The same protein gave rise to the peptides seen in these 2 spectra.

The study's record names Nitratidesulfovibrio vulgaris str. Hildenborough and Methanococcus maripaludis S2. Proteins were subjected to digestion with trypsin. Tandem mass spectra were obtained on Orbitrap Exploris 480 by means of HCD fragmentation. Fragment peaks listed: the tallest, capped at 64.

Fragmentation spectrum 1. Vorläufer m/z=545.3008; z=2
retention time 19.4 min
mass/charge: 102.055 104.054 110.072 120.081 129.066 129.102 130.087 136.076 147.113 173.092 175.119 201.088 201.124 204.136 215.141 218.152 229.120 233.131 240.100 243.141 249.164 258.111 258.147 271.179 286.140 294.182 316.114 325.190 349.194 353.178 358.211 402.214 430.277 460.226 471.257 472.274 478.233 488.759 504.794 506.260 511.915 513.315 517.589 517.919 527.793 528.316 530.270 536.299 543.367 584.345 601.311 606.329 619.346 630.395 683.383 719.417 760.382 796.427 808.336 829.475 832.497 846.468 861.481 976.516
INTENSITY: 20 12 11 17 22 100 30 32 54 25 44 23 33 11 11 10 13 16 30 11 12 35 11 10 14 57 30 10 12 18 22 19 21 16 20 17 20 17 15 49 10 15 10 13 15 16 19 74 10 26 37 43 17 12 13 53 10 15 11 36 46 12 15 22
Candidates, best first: {"IDNKIPDFK": "99%"}
Matched peaks:
y1+ 147.113
y2+ 294.182
y4+ 506.260
y5+ 619.346
y7+ 861.481
y8+ 976.516
y8++ 488.759
b2+ 229.120
b4+ 471.257
b5+ 584.345
b7+ 796.427
y1-H2O+ 129.102
y1-NH3+ 130.087
a2+ 201.124
precursor-H2O++ 536.299
immonium F 120.081

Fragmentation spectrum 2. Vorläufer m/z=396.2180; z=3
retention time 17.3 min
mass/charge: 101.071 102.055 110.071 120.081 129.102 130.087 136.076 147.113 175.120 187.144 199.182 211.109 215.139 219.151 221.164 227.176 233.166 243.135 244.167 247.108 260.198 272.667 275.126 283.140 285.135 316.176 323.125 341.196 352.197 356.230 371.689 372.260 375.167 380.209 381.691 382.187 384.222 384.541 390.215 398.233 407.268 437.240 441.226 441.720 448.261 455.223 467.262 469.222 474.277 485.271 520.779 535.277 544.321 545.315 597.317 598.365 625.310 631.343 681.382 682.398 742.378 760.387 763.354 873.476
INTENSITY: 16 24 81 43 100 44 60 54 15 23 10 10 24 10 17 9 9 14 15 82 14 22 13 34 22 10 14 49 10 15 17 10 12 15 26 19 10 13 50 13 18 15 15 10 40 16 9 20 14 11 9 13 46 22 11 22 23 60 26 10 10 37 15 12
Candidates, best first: {"QYTLHHFLK": "99%"}
Matched peaks:
y1+ 147.113
y2+ 260.198
y3+ 407.268
y4+ 544.321
y4++ 272.667
y5+ 681.382
y5++ 341.196
y7++ 448.261
b8++ 520.779
y1-H2O+ 129.102
y1-NH3+ 130.087
b3-H2O+ 375.167
b5-H2O+ 625.310
b6-NH3+ 763.354
b6-H2O++ 381.691
b7-H2O++ 455.223
a1+ 101.071
precursor-H2O+++ 390.215
int TL-CO 187.144
int TL 215.139
int HH 275.126
int HF 285.135
int TLH 352.197
int LHHF 535.277
immonium H 110.071
immonium F 120.081
immonium Y 136.076
Another precursor seems to contribute: IKNIEILESGDKPK/4 at m/z 396.73, with y2+ 244.167, b3+ 356.230, y3+ 372.260, y6+ 631.343, y7+ 760.387

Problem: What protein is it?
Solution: DNA polymerase (dnaB, Q6M091, Methanococcus maripaludis).

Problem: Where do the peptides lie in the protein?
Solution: IDNKIPDFK (140-148), QYTLHHFLK (776-784).

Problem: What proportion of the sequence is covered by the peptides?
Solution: 2% of the sequence (18 out of 784 residues).